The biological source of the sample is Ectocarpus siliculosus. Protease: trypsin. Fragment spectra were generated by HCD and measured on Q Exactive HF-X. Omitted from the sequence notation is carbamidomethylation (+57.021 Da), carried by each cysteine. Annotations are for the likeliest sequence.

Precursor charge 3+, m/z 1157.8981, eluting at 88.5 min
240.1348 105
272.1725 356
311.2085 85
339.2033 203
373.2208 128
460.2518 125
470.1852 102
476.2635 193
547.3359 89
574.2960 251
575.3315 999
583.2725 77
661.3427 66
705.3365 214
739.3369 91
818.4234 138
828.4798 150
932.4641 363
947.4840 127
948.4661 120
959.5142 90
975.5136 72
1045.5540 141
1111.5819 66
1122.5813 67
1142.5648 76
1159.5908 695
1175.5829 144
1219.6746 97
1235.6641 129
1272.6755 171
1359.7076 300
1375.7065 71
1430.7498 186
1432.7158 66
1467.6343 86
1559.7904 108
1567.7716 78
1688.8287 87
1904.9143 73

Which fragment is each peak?
- 272.1725: y2
- 373.2208: y3
- 460.2518: y4
- 574.2960: y5
- 705.3365: y6
- 818.4234: y7
- 932.4641: y8
- 1045.5540: y9
- 1159.5908: y10
- 1272.6755: y11
- 1359.7076: y12
- 1430.7498: y13
- 1559.7904: y14
- 1688.8287: y15
- 1904.9143: y17
- 476.2635: b5
- 575.3315: b6
- 828.4798: b9
- 975.5136: b10
- 1122.5813: b11
- 1235.6641: b12
- 1567.7716: b16
- 1142.5648: y10-NH3
- 547.3359: a6
- 240.1348: int PAA
- 339.2033: int VPAA
- 661.3427: int PGVM[+15.9949]FL

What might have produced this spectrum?
HVPAAVPGVM[+15.9949]FLSGGMSEEEASINLNLMNSTPR
P(correct): 98%

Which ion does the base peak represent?
mz=575.3315; ion=b6; description=the first 6 residues (HVPAAV), charge 1+

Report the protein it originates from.
Fructose-bisphosphate aldolase (FBA1, D7FNZ9), residues 295 to 327.

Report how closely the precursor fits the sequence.
Taking 1157.8950 as the calculated m/z, the error equals +2.7 ppm.

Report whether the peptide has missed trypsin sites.
None present.